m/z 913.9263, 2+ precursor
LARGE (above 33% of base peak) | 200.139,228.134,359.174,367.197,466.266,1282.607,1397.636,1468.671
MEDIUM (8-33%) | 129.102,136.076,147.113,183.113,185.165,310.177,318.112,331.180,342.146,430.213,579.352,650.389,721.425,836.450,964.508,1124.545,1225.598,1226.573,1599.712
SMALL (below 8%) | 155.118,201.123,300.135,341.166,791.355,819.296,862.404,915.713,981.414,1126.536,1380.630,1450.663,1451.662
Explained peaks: a2 (200.139), b2 (228.134), y3 (367.197), y4 (466.266), b3 (359.174), y14 (1468.671), y13 (1397.636), y12 (1282.607), y10 (1124.545), y5 (579.352), y7 (721.425), y15 (1599.712), y9 (964.508), y6 (650.389), y8 (836.450), y1 (147.113), y11 (1225.598), y2 (310.177), y1-H2O (129.102), Y immonium (136.076), b3-NH3 (342.146), a3 (331.180), MAD internal (318.112), b4 (430.213), y15-H2O++ (791.355), y14-NH3 (1451.662), y14-H2O (1450.663), b3-H2O (341.166)
Hits:
1. NLMADGTC(+57.02)QDAAIVGYK (99%)
Chemical formula: C76H123N21O27S2 | Theoretical neutral mass: 1825.8339 Da | Bond coverage: 15 of 16 | Protein's organism: Homo sapiens | Order not fixed by the main ion series: N1-L2

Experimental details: The sample analysed here came from Homo sapiens. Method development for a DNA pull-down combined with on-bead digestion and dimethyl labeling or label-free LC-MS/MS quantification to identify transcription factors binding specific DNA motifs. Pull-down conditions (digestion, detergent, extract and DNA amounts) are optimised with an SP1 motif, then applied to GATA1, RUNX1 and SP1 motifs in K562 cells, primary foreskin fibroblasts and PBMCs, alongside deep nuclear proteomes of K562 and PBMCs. Sample details: material: peripheral blood mononuclear cell nuclear extract; treatment: none (nuclear proteome); extract: nuclear extract, FASP digest; method: label-free, UPS2 spike-in. Fragmented using HCD.